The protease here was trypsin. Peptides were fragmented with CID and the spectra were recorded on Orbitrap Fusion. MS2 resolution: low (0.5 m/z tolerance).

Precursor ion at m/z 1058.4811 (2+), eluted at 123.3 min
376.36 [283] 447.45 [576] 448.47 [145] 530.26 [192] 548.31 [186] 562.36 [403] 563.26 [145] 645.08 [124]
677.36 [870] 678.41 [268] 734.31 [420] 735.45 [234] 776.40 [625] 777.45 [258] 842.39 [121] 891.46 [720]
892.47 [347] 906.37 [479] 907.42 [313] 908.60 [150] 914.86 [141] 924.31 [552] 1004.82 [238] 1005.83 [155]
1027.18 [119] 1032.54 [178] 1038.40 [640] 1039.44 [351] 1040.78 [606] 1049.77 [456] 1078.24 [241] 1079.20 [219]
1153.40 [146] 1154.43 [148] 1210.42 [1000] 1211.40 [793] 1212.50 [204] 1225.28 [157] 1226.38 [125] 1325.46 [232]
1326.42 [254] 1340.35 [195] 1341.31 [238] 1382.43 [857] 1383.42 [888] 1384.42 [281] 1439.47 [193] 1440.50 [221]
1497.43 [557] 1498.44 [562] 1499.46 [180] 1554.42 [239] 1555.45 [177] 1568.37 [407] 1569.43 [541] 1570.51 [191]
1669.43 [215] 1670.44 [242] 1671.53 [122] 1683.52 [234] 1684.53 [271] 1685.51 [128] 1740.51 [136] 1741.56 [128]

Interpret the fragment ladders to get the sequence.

From precursor m/z 1058.4811 and charge 2+, the neutral mass comes to 2114.948 Da.

Stepping through the y ions from the C-terminus, beginning from water plus a proton (19.018):
y1 376.36: +357.34 = K(+229.16)
y2 447.45: +71.09 = A
y3 562.36: +114.91 = D
y4 677.36: +115.00 = D
y5 776.40: +99.04 = V
y6 891.46: +115.06 = D
y7 1038.40: +146.94 = F
y8 1153.40: +115.00 = D
y9 1210.42: +57.02 = G
y10 1325.46: +115.04 = D
y11 1382.43: +56.97 = G
y12 1497.43: +115.00 = D
y13 1568.37: +70.94 = A
y14 1683.52: +115.15 = D
What remains between the final y ion and the whole peptide (MH+)? 432.43 = unidentified residues

b ions in order from the N-terminus, measured from a proton (1.007):
b(n) 548.31: +547.30 = unidentified residues
b(n) 734.31: +186.00 = a gap that fits W, or A + D, or E + G, or S + V (order open)
b(n) 906.37: +172.06 = a gap that fits A + T, or D + G (order open)
b(n) 1078.24: +171.87 = a gap that fits A + T, or D + G (order open)
b(n) 1225.28: +147.04 = F
b(n) 1340.35: +115.07 = D
b(n) 1439.47: +99.12 = V
b(n) 1554.42: +114.95 = D
b(n) 1669.43: +115.01 = D
b(n) 1740.51: +71.08 = A
Difference between MH+ less water and the last b ion: 357.43 = K(+229.16)

What the steps support is (432.43 Da)DADGDGDFDVDDAK[TMT6plex]; they leave the rest open.

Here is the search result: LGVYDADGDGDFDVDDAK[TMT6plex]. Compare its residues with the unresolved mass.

432.43: LGVY, 432.237 by calculation
Whole peptide: calculated 2114.948 Da, measured 2114.948.

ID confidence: very strong, 99%
Labelled peaks: 1210.42 y9; 1383.42 y11 M+1; 677.36 y4; 1382.43 y11; 1211.40 y9 M+1; 891.46 y6; 1038.40 y7; 776.40 y5; 447.45 y2; 1498.44 y12 M+1; 1497.43 y12; 924.31 y15^2; 906.37 b9; 1049.77 precursor-H2O^2; 734.31 b7; 1568.37 y13; 562.36 y3; 1039.44 y7 M+1; 892.47 y6 M+1; 907.42 b9 M+1; 376.36 y1; 1684.53 y14 M+1; 678.41 y4 M+1; 777.45 y5 M+1; 1670.44 b16 M+1; 1078.24 b11; 1554.42 b15; 735.45 b7 M+1; 1683.52 y14; 1325.46 y10; 1669.43 b16; 1340.35 b13; 1439.47 b14; 530.26 b5-H2O; 548.31 b5; 1555.45 b15 M+1; 1225.28 b12; 1153.40 y8; 563.26 y3 M+1; 448.47 y2 M+1; 1740.51 b17; 1741.56 b17 M+1; 1226.38 b12 M+1; 842.39 y14^2